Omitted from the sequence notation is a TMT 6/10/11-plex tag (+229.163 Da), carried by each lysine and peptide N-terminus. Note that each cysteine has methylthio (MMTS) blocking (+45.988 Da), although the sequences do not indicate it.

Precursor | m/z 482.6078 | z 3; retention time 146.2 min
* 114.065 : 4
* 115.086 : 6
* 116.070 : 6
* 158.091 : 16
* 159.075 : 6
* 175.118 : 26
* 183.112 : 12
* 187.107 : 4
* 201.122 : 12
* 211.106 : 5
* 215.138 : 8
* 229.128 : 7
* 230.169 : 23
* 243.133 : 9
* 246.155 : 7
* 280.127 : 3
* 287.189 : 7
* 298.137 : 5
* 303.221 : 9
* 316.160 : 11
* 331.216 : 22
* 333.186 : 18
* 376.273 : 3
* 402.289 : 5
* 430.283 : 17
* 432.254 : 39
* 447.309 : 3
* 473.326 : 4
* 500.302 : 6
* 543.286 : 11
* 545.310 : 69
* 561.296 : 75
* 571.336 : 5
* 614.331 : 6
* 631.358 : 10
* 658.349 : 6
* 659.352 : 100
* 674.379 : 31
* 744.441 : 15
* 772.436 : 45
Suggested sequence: TVDNLLEVSAR 99%
Chemical formula: C59[13C]4H109N16[15N]O21 | Error: -5.0 ppm | Matched intensity: 86% | Cleavages seen: 10 of 10 | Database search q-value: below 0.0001 | Order not shown by the fragments: none
What each peak is: 175.118 (y1), 246.155 (y2), 333.186 (y3), 432.254 (y4), 561.296 (y5), 674.379 (y6), 331.216 (b1), 430.283 (b2), 545.310 (b3), 659.352 (b4), 772.436 (b5), 158.091 (y1-NH3), 229.128 (y2-NH3), 316.160 (y3-NH3), 543.286 (y5-H2O), 303.221 (a1), 402.289 (a2), 631.358 (a4), 744.441 (a5), 159.075 (internal SA), 187.107 (internal VS), 215.138 (internal LE-CO), 243.133 (internal LE), 230.169 (cleaved tag)

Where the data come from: The study's record names Mus musculus and Rattus norvegicus. Digested with trypsin. Spectra from Q Exactive HF.